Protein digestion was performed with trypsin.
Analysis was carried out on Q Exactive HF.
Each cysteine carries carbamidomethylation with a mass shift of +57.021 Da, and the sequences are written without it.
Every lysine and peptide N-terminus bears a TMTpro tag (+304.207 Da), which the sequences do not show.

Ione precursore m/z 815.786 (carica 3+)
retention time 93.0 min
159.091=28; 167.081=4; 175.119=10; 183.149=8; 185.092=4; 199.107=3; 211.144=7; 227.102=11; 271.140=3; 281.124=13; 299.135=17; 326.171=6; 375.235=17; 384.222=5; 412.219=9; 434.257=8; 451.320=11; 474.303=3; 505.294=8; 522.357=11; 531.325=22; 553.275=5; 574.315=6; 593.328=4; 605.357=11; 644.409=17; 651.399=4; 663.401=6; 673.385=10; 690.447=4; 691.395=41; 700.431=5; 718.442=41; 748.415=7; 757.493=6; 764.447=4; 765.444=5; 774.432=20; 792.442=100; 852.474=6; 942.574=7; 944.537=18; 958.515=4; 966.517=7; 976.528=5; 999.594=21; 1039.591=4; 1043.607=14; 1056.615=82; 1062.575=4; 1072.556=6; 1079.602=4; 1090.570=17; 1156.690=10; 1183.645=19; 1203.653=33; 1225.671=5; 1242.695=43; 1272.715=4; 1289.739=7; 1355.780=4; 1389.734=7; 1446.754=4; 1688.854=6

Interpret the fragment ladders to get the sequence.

The precursor ion at m/z 815.786 carries charge 3+, so its neutral mass is 2444.336 Da.

y ions read from the C-terminal end; the starting point is water plus a proton (19.018):
y1 175.119: +156.101 = R
y3 375.235: +200.116 = perhaps L/I + S, or T + V (order unknown)
y4 474.303: +99.068 = V
y5 531.325: +57.022 = G
y6 644.409: +113.084 = L/I
y7 757.493: +113.084 = L/I
y9 942.574: +185.081 = perhaps A + N, or G + Q (order unknown)
y10 999.594: +57.020 = G
y11 1056.615: +57.021 = G
y12 1242.695: +186.080 = W
y13 1355.780: +113.085 = L/I
Last y ion to whole peptide (MH+): 1089.56 = a gap, not read here

Take a proton (1.007) as the start and read the b series from the N-terminus:
b1 434.257: +433.250 = E with the terminal +304.21
b2 505.294: +71.037 = A
b4 691.395: +186.101 = perhaps S + V (order unknown)
b5 792.442: +101.047 = T
b7 976.528: +184.086 = perhaps P + S (order unknown)
b8 1090.570: +114.042 = N
b9 1203.653: +113.083 = L/I
b10 1389.734: +186.081 = W
b11 1446.754: +57.020 = G
b(n) 1688.854: +242.100 = perhaps N + Q (order unknown)

Putting the steps together: EA[gap 186.101]T[gap 184.086]NLWGG[gap 185.081]LLGV[gap 200.116]R. This is not a full sequence. Each L may be isoleucine.

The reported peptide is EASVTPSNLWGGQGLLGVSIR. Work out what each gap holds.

186.101 Da is SV, whose residues add up to 186.100.
184.086 Da is PS, whose residues add up to 184.085.
185.081 Da is QG, whose residues add up to 185.080.
200.116 Da is SI, whose residues add up to 200.116.
Peptide mass: 2444.335 Da (calculated).

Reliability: 99%
Identified fragments: y1 175.119, y3 375.235, y4 474.303, y5 531.325, y6 644.409, y7 757.493, y9 942.574, y10 999.594, y11 1056.615, y12 1242.695, y13 1355.780, b1 434.257, b2 505.294, b4 691.395, b5 792.442, b7 976.528, b8 1090.570, b9 1203.653, b10 1389.734, b11 1446.754, b14 1688.854, y11-NH3 1039.591, y12-NH3 1225.671, b3-H2O 574.315, b4-H2O 673.385, b5-H2O 774.432, b7-H2O 958.515, b8-H2O 1072.556, a4 663.401, a5 764.447, a8 1062.575, int PS-H2O 167.081, int PS 185.092, int TP 199.107, int PSN-H2O 281.124, int PSN 299.135, int PSNL 412.219, imm W 159.091